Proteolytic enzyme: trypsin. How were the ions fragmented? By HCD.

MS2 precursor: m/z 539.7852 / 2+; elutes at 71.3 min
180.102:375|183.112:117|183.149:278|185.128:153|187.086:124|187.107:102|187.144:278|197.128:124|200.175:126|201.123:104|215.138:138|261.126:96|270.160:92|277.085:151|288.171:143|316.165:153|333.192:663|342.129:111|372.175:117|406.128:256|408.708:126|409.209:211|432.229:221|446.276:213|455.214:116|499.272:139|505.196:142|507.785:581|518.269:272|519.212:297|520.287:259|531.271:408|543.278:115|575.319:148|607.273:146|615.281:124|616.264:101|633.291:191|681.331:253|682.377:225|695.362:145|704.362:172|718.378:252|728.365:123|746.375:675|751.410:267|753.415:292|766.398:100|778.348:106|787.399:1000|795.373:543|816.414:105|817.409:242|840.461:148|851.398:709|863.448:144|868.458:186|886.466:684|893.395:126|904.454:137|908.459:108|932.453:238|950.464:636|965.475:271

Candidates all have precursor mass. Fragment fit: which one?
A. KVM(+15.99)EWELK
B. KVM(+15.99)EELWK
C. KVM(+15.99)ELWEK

Pick B, KVM(+15.99)EELWK.

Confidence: high, 99%
Explained peaks:
200.18: a2
316.17: y2-NH3
333.19: y2
372.18: internal-EEL
406.13: internal-M(+15.99)EE
446.28: y3
505.20: internal-VM(+15.99)EE
507.79: parent-CH4SO++
519.21: internal-M(+15.99)EEL
531.27: parent-NH3++
575.32: y4
615.28: b5-H2O
616.26: b5-NH3
633.29: b5
682.38: b6-CH4SO
704.36: y5
718.38: a6
728.37: b6-H2O
746.38: b6
787.40: y6-CH4SO
851.40: y6
868.46: b7-CH4SO
886.47: y7-CH4SO
904.45: a7
932.45: b7
950.46: y7